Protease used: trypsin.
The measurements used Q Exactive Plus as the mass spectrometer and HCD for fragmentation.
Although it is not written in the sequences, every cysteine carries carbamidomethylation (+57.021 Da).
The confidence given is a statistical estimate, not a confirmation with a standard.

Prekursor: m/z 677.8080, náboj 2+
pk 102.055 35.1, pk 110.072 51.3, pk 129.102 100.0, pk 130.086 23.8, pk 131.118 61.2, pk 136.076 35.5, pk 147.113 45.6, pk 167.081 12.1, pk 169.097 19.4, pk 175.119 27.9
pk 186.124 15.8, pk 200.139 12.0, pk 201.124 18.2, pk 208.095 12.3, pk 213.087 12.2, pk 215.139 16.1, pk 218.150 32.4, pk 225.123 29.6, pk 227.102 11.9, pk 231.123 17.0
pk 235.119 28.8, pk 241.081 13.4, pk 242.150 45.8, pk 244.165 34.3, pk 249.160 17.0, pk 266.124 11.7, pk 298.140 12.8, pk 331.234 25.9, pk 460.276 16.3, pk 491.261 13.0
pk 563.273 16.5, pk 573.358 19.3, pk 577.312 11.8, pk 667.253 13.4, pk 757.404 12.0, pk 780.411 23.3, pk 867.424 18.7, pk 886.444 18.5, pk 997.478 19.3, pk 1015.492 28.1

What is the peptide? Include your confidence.
LQEES(+79.97)DLELAK 99%

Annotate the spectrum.
y1-H2O = 129.102 | b2 = 242.150 | y1 = 147.113 | immonium E = 102.055 | y2 = 218.150 | b2-NH3 = 225.123 | y9-H3PO4 = 1015.492 | y3 = 331.234 | y1-NH3 = 130.086 | y5 = 573.358 | y8-H3PO4 = 886.444 | y2-NH3 = 201.124 | y4 = 460.276 | y7-H3PO4 = 757.404 | y2-H2O = 200.139

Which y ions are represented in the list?
y1, y2, y3, y4 and y5.

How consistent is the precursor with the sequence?
The calculated m/z comes out at 677.8105, for an error of -3.7 ppm.

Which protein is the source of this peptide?
Eukaryotic translation initiation factor 3 subunit J (EIF3J, O75822), residues 123 to 133.

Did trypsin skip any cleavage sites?
None were missed.